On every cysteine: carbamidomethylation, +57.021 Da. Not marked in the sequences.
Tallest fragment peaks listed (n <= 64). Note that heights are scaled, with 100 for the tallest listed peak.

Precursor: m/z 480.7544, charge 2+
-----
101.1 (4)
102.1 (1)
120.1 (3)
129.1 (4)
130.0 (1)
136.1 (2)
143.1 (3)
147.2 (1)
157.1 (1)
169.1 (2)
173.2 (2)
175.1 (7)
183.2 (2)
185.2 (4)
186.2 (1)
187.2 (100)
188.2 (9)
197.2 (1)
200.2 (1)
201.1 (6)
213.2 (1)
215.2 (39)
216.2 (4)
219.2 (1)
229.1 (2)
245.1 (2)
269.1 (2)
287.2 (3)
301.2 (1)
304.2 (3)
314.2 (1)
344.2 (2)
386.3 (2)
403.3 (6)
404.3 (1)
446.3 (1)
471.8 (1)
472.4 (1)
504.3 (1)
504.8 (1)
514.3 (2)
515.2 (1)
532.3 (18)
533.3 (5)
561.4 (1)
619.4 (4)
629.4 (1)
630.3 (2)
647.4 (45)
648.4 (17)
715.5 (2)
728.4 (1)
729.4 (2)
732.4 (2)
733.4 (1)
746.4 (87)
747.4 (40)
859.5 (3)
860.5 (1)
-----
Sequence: TLVDEVER
Match confidence: 99%
Monoisotopic mass: 959.4924 Da | Precursor mass error: +1.9 ppm | Intensity explained: 81% | Bond coverage: 7 of 7 | Protein match: Probable endonuclease 4 (nfo, A9A555) | Protein's organism: Nitrosopumilus maritimus | Order not shown by the fragments: none
Explained peaks: {"a2": 187.2, "y6": 746.4, "y5": 647.4, "y6 13C": 747.4, "b2": 215.2, "y4": 532.3, "y5 13C": 648.4, "y1": 175.1, "y3": 403.3, "y4 13C": 533.3, "y2-17": 287.2, "y7": 859.5, "y2": 304.2, "y4-18": 514.3, "y7 13C": 860.5, "y3 13C": 404.3}

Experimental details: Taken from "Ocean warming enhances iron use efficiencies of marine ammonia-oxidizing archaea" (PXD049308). organism=Nitrosopumilus maritimus SCM1. Sample conditions: strain: SCM1; material: whole cells; medium: trace metal clean medium with 1 mM ammonia. Peptides were produced with trypsin as the protease. Which instrument? Orbitrap Fusion. Expect fragment mass errors of up to 0.5 m/z.